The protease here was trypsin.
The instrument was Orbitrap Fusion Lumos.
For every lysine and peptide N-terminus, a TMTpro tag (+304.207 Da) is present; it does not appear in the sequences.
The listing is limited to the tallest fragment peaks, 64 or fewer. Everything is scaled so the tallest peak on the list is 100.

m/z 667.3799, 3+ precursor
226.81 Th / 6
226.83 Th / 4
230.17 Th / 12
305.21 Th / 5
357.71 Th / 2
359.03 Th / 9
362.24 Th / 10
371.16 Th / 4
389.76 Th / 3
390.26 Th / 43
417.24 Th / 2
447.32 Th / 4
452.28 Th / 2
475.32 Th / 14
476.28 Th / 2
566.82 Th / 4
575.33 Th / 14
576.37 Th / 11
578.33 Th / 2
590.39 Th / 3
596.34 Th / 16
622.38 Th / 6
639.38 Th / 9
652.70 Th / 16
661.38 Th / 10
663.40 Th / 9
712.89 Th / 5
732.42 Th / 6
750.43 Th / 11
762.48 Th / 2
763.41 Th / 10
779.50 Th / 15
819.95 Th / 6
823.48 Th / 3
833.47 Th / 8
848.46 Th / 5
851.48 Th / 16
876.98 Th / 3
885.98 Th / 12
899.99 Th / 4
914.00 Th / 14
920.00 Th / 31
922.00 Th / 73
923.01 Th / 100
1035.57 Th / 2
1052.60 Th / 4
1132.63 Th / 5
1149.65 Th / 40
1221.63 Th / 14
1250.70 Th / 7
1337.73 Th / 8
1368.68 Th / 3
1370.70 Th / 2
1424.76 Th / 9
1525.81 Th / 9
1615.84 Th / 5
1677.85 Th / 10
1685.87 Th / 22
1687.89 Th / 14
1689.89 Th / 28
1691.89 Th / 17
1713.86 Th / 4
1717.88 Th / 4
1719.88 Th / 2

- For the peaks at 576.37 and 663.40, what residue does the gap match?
  Observed 87.03, residue mass 87.03, matched to serine (S).

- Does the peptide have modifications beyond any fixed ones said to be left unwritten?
  No reportable modification.

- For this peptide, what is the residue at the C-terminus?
  Residue: arginine (R).

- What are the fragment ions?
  [(305.21, "tag ion"), (362.24, "b1"), (371.16, "PTGD internal"), (390.26, "y4²⁺"), (447.32, "a2"), (475.32, "b2"), (476.28, "y6²⁺"), (566.82, "y8-NH3²⁺"), (575.33, "y8²⁺"), (576.37, "b3"), (590.39, "y2-NH3"), (661.38, "precursor-H2O³⁺"), (663.40, "b4"), (712.89, "y11²⁺"), (732.42, "b5-H2O"), (750.43, "b5"), (762.48, "y4-NH3"), (763.41, "y12²⁺"), (779.50, "y4"), (819.95, "y13²⁺"), (823.48, "a6"), (833.47, "b6-H2O"), (851.48, "b6"), (1035.57, "y7-NH3"), (1052.60, "y7"), (1132.63, "y8-NH3"), (1149.65, "y8"), (1221.63, "b10"), (1250.70, "y9"), (1337.73, "y10"), (1424.76, "y11"), (1525.81, "y12")]

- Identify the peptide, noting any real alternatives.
  GLTSSTPTGDATKR
Posterior probability: 99%